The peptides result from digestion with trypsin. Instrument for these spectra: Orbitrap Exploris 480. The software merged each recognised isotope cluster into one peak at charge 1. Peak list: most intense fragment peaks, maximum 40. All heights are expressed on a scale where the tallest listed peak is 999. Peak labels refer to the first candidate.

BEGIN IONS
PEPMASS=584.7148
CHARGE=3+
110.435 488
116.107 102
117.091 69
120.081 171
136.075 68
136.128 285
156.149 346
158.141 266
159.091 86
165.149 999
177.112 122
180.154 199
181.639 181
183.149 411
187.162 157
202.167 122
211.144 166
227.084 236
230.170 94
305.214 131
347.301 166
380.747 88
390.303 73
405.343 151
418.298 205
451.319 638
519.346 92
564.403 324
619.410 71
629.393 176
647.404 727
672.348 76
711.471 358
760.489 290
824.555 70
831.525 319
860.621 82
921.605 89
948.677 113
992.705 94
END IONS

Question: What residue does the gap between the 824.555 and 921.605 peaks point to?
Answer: Measured gap 97.050 versus residue mass 97.053: a match to proline (P).

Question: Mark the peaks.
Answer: 451.319: y1 | 564.403: y2 | 711.471: y3 | 824.555: y4 | 921.605: y5 | 418.298: b1 | 519.346: b2 | 647.404: b3 | 760.489: b4 | 831.525: b5 | 629.393: b3-H2O | 390.303: a1 | 619.410: a3 | 183.149: int(PI-CO) | 211.144: int(PI) | 120.081: imm F | 305.214: intact tag

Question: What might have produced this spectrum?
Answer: (tmtpro)-LTQLAPIFLK(tmtpro)
Confidence: near certain